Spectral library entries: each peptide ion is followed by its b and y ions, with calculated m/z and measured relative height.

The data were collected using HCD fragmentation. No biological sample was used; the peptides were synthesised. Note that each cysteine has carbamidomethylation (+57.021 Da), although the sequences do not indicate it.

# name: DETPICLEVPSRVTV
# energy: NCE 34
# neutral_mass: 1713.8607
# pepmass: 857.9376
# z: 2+
          mass/charge    relative abundance                   Ion
-----------------------------------------------------------------
              219.134                     4                    y2
              245.077                    28                    b2
              346.124                    11                    b3
              443.177                     3                    b4
              474.303                     1                    y4
              556.261                     2                    b5
              561.336                     2                    y5
              580.311                     2                 y10^2
              658.388                   100                    y6
              685.379                    23                 y12^2
              716.292                     2                    b6
              735.903                     6                 y13^2
              757.457                    28                    y7
              829.376                     3                    b7
              886.499                    32                    y8
              958.419                     3                    b8
              999.583                    20                    y9
             1159.614                    35                   y10
             1272.698                     5                   y11
             1369.751                    12                   y12

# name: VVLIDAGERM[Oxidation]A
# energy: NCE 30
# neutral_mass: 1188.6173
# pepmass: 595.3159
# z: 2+
          mass/charge    relative abundance                   Ion
-----------------------------------------------------------------
              199.144                    91                    b2
              312.228                    60                    b3
              393.191                     5                    y3
              425.312                     4                    b4
              439.705                     3                  y8^2
              496.247                     3                  y9^2
              522.234                     4                    y4
              540.339                     2                    b5
              545.782                     2                 y10^2
              579.255                    26                    y5
              650.293                    38                    y6
              765.320                   100                    y7
              878.404                    54                    y8
              953.541                     3                    b9
              991.488                    60                    y9
             1090.556                     4                   y10

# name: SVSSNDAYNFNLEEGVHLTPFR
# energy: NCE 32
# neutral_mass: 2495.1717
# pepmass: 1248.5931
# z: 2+
          mass/charge    relative abundance                   Ion
-----------------------------------------------------------------
              175.119                    18                    y1
              187.108                    14                    b2
              274.140                     5                    b3
              419.240                   100                    y3
              520.288                    65                    y4
              590.242                     8                    b6
              633.372                    30                    y5
              661.279                     8                    b7
              770.431                    82                    y6
              836.926                     6                 y14^2
              869.499                     7                    y7
              918.457                     8                 y15^2
              926.521                    49                    y8
              953.976                     9                 y16^2
             1055.563                    44                    y9
             1085.453                     8                   b10
             1155.543                    12                 y20^2
             1184.606                    58                   y10
             1297.690                    40                   y11
             1411.733                    46                   y12
             1558.801                    39                   y13
             1672.844                    57                   y14
             1835.907                    26                   y15
             1863.814                     5                   b17
             1906.945                     7                   y16

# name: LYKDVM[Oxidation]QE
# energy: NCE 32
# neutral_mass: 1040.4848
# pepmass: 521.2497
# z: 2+
          mass/charge    relative abundance                   Ion
-----------------------------------------------------------------
              148.060                    30                    y1
              276.119                    19                    y2
              277.155                    23                    b2
              383.694                     8                  b6^2
              405.250                     3                    b3
              423.154                    25                    y3
              447.723                     3                  b7^2
              520.277                    22                    b4
              619.345                    27                    b5
              637.250                     3                    y5
              765.345                   100                    y6
              894.439                     6                    b7
              928.408                    53                    y7